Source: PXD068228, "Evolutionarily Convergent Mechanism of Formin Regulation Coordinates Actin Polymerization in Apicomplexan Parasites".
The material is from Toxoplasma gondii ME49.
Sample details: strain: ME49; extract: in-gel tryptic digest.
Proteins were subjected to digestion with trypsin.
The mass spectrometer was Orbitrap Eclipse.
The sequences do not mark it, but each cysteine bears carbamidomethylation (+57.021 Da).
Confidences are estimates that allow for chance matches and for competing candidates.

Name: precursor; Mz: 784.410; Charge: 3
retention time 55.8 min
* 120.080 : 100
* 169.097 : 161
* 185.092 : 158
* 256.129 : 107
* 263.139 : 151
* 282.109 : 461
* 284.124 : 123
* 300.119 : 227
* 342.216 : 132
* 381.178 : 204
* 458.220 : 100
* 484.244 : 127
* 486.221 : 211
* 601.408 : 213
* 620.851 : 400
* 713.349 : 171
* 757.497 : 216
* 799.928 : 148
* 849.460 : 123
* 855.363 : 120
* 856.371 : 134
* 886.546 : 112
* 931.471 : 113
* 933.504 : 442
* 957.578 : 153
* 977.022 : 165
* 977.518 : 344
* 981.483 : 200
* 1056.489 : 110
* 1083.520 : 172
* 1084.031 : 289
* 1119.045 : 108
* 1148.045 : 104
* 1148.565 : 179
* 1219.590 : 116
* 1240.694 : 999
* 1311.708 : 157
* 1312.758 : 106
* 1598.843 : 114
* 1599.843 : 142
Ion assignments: internal PA = 169.10, a2 = 185.09, internal SPA = 256.13, b3-18 = 282.11, internal PGE = 284.12, b3 = 300.12, b4-18 = 381.18, internal PAVTD = 484.24, b5 = 486.22, y6 = 601.41, y13^2 = 620.85, y8 = 757.50, y17^2 = 799.93, y18^2 = 849.46, y9 = 886.55, y20^2 = 933.50, y10 = 957.58, y21^2 = 977.02, y21^2+i = 977.52, y13 = 1240.69, y17 = 1598.84, y17+i = 1599.84
Proposed peptide: DPSVSPAVTDAAPGEAEGVAAAK(+42.05)AK, probability 35% or something else, probability 65%
Measured neutral mass: 2350.208 Da